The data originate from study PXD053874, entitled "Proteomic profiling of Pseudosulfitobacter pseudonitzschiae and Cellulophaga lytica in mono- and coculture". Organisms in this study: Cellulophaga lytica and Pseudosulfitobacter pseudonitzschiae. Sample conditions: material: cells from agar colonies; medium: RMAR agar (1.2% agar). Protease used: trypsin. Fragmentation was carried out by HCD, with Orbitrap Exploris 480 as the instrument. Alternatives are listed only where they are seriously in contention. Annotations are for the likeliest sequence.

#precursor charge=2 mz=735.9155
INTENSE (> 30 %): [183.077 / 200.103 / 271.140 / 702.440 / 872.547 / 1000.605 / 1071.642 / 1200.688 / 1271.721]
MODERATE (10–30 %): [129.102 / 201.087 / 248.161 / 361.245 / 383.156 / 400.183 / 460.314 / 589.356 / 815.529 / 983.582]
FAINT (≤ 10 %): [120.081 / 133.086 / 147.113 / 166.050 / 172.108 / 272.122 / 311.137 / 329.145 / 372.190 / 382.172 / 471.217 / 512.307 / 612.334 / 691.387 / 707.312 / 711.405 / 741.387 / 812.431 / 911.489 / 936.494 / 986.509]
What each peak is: 147.113 -> y1 +K; 248.161 -> y2 +T; 361.245 -> y3 +L; 460.314 -> y4 +V; 589.356 -> y5 +E; 702.440 -> y6 +L; 815.529 -> y7 +I; 872.547 -> y8 +G; 1000.605 -> y9 +Q; 1071.642 -> y10 +A; 1200.688 -> y11 +E; 1271.721 -> y12 +A; 200.103 -> b2 +AQ; 271.140 -> b3 +A; 400.183 -> b4 +E; 471.217 -> b5 +A; 129.102 -> y1-H2O; 983.582 -> y9-NH3; 691.387 -> y13-H2O(2+); 183.077 -> b2-NH3; 382.172 -> b4-H2O; 383.156 -> b4-NH3; 172.108 -> a2; 372.190 -> a4; 201.087 -> int AE; 311.137 -> int QAE-H2O; 329.145 -> int QAE
Matches:
  AQAEAQGILEVLTK - 99%
Molecular formula: C64H111N17O22 | Theoretical neutral mass: 1469.8090 Da | Backbone bonds with an ion: 12 of 13 | Organism: Cellulophaga lytica | Order not fixed by the main ion series: A1-Q2